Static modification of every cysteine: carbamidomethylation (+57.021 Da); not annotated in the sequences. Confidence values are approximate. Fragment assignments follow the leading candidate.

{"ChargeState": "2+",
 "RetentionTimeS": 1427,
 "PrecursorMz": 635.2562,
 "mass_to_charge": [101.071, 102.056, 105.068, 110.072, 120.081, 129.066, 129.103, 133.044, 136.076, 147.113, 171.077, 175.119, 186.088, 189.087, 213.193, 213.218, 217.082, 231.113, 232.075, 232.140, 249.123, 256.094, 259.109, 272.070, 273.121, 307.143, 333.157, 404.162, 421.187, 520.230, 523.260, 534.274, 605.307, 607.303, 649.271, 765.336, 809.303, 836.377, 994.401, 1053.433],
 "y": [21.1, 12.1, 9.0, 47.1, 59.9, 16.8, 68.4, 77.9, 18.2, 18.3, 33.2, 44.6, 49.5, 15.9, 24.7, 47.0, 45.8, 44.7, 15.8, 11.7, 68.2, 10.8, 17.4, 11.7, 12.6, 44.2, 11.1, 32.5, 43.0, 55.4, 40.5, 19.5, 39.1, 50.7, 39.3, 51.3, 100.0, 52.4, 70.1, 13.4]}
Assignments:
* 147.113 = y1
* 307.143 = y2
* 421.187 = y3
* 534.274 = y4
* 605.307 = y5
* 765.336 = y6
* 836.377 = y7
* 1053.433 = y9
* 217.082 = b2
* 129.103 = y1-H2O
* 404.162 = y3-NH3
* 256.094 = b3-H2O
* 189.087 = a2
* 133.044 = immonium C(cam)
Best candidate: TDGCACALNCK (prob. 99%)
Modified residues: only the fixed ones | Elemental formula: C47H80N16O19S3 | Monoisotopic mass: 1268.4948 Da | Precursor error: +2.4 ppm | Matched intensity: 36% | Protein: Uncharacterized protein (DPMN_119458, A0A9D4GJC3) | Measured neutral mass: 1268.498 Da | Cleavage: one end was not made by the enzyme | Order not fixed by the main ion series: T1-D2, G3-C4

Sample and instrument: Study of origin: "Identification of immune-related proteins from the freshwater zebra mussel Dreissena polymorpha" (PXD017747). Sample species: Dreissena polymorpha. For digestion, trypsin was used. These spectra were measured on Q Exactive HF.